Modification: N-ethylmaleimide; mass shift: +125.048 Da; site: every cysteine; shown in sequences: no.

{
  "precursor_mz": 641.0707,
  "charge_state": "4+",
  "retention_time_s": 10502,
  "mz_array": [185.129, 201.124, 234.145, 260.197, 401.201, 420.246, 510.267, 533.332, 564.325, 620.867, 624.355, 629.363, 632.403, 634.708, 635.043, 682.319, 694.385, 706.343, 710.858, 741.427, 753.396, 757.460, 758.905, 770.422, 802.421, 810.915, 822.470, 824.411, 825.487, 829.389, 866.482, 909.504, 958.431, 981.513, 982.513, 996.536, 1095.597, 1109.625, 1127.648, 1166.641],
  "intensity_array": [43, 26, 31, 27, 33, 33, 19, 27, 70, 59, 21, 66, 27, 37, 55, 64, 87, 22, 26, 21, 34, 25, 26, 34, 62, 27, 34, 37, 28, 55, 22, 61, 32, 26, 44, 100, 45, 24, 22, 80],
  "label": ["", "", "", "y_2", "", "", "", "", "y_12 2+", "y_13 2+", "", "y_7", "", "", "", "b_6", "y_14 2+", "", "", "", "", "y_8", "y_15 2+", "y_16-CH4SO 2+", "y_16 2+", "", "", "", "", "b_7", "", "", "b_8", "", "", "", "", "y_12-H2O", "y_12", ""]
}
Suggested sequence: GGYKEFFESEM[Oxidation]IADALKGGSPALK
Estimated probability: 90%
Precursor neutral mass: 2560.254 Da

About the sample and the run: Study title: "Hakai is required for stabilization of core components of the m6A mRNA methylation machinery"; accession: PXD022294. Species: Drosophila melanogaster. Sample details: strain: S2R+; material: cells; genotype: control knockdown (lacZ dsRNA). The proteins had been digested by trypsin. The fragmentation method was HCD, and the measurements were made on Q Exactive Plus.